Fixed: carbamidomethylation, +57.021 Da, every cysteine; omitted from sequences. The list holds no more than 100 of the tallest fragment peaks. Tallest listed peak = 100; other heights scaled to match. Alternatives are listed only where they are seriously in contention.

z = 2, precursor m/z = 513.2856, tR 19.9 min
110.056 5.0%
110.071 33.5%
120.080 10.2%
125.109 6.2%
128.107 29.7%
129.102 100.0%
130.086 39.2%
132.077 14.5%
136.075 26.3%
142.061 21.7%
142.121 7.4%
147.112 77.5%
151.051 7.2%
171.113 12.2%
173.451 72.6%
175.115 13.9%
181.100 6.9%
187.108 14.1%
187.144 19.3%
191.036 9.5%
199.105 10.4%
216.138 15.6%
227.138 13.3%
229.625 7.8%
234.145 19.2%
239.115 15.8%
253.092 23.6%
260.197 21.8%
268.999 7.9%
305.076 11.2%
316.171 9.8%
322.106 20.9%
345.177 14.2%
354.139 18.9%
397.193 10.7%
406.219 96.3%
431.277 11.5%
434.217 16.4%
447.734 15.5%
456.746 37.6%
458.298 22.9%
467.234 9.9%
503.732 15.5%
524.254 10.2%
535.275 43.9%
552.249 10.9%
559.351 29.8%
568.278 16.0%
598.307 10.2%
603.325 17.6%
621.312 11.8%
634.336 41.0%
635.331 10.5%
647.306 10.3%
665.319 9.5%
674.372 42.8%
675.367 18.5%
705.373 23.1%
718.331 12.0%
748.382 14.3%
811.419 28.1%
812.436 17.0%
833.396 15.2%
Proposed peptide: LTHDTPTIK (very high)
Modifications: none | Molecular formula: C45H76N12O15 | Error: +1.3 ppm | Share of listed intensity explained: 46% | Cleavages seen: 8 of 8 | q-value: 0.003 | From protein: Oxidoreductase, 2-nitropropane dioxygenase family protein (HMPREF0397_0307, D5RAS2) | Protein's organism: Fusobacterium nucleatum | Neutral mass: 1024.557 Da
What each peak is: y1-H2O 129.102; y7(2+) 406.219; y1 147.112; y6 674.372; y1-NH3 130.086; y8(2+) 456.746; Imm-H 110.071; y5 559.351; y7 811.419; y4 458.298; y2 260.197; a2 187.144; THD internal 354.139; b5 568.278; y8-H2O(2+) 447.734; b6-H2O 647.306; b4 467.234; b6 665.319

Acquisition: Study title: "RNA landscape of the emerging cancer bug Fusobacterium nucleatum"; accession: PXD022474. Species: Fusobacterium nucleatum subsp. nucleatum ATCC 23726. Recorded for this sample: strain: ATCC 23726. Digest: trypsin. Setup: Orbitrap Fusion, HCD.